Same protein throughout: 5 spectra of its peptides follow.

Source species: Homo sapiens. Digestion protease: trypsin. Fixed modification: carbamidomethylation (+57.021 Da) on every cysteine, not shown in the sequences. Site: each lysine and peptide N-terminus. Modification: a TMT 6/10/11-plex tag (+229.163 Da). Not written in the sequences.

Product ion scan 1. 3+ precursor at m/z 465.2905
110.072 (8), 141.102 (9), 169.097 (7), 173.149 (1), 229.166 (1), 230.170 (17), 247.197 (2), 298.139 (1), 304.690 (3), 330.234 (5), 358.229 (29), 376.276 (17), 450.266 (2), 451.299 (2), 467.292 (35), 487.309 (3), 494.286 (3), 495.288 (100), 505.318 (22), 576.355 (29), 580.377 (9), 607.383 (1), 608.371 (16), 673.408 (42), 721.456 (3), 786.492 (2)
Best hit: QHILPAEK (confidence 0.99)
Assignments: immonium H 110.072; internal-PA-CO 141.102; internal-PA 169.097; cleaved tag 230.170; internal-PAE 298.139; b3++ 304.690; a1 330.234; b1 358.229; y1 376.276; a2 467.292; y2-H2O 487.309; b2 495.288; y2 505.318; y3 576.355; a3 580.377; b3 608.371; y4 673.408; b4 721.456; y5 786.492

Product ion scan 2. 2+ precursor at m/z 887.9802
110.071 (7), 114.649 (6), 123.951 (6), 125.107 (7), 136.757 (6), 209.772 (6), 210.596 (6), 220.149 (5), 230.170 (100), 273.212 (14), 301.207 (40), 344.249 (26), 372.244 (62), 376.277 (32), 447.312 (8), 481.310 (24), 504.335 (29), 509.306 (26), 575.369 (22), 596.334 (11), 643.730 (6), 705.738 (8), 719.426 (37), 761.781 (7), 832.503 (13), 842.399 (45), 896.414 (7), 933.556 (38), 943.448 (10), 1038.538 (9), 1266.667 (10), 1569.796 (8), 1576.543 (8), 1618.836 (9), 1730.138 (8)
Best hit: AAHSMDTLGSAGAK (confidence 0.99)
Assignments: immonium H 110.071; cleaved tag 230.170; a1 273.212; b1 301.207; a2 344.249; b2 372.244; y1 376.277; y2 447.312; a3 481.310; y3 504.335; b3 509.306; y4 575.369; b4 596.334; y6 719.426; y7 832.503; b6 842.399; y8 933.556; b7 943.448; b8-H2O 1038.538; y11 1266.667

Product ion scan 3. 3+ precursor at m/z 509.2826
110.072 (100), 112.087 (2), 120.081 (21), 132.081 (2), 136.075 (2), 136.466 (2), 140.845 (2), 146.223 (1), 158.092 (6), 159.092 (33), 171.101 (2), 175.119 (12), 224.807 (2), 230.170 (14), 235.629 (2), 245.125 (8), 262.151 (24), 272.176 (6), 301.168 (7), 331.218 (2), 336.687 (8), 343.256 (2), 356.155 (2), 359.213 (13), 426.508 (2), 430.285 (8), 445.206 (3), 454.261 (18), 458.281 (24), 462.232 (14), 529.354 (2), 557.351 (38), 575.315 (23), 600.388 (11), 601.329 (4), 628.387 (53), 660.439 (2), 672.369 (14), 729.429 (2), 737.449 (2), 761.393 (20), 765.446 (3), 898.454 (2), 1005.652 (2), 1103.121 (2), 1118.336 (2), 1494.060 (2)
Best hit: EVVAHWIAESR (confidence 0.99)
Assignments: immonium H 110.072; immonium R-NH3 112.087; y1-NH3 158.092; immonium W 159.092; y1 175.119; cleaved tag 230.170; y2-NH3 245.125; y2 262.151; a1 331.218; b1 359.213; a2 430.285; y4-NH3 445.206; b2 458.281; y4 462.232; a3 529.354; b3 557.351; y5 575.315; a4 600.388; b4 628.387; a5 737.449; y6 761.393; b5 765.446; y7 898.454

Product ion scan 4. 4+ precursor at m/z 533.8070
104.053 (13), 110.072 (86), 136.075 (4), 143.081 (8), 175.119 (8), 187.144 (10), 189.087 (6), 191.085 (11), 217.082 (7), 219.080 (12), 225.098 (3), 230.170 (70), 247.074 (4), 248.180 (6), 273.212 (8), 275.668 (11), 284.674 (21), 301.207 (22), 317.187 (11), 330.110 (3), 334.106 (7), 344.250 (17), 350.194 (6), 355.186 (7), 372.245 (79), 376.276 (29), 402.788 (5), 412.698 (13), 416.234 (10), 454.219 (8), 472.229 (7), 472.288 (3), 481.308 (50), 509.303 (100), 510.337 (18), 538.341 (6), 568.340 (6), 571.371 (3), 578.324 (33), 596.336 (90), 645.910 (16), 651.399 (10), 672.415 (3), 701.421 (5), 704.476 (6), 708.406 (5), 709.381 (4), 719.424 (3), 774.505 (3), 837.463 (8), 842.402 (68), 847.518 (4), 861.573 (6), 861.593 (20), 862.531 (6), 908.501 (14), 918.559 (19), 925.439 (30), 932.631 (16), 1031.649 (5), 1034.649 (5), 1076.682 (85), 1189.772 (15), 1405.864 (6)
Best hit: AAHSMDTLGSAGAKK (confidence 0.99)
Assignments: immonium M 104.053; immonium H 110.072; internal-DT-CO 189.087; internal-SM-CO 191.085; internal-DT 217.082; internal-SM 219.080; internal-HS 225.098; cleaved tag 230.170; internal-MD 247.074; a1 273.212; b1 301.207; internal-SMD 334.106; a2 344.250; b5-H2O++ 355.186; b2 372.245; y1 376.276; y3++ 402.788; b6-H2O++ 412.698; b7++ 472.229; a3 481.308; b3 509.303; y6++ 510.337; a4 568.340; b4-H2O 578.324; b4 596.336; y9++ 645.910; b6 842.402; y4 861.593; b7-H2O 925.439; y5 932.631; y7 1076.682; y8 1189.772

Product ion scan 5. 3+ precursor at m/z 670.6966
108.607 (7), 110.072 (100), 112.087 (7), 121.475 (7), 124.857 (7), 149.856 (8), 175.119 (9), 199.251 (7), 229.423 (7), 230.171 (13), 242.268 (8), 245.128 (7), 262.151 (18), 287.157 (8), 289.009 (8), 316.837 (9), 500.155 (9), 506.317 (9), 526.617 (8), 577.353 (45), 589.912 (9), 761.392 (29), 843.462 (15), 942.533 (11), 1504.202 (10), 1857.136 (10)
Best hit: LYAHEVVAHWIAESR (confidence 0.99)
Assignments: immonium H 110.072; immonium R-NH3 112.087; y1 175.119; cleaved tag 230.171; y2-NH3 245.128; y2 262.151; b2 506.317; b3 577.353; y6 761.392; b5 843.462; b6 942.533

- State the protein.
  Acyl-CoA dehydrogenase family member 11 (ACAD11, Q709F0).

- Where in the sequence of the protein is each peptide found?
  QHILPAEK (392-399), LYAHEVVAHWIAESR (664-678), EVVAHWIAESR (668-678), AAHSMDTLGSAGAK (691-704), AAHSMDTLGSAGAKK (691-705).

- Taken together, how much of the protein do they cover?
  Covered residues: 38/780 (5%).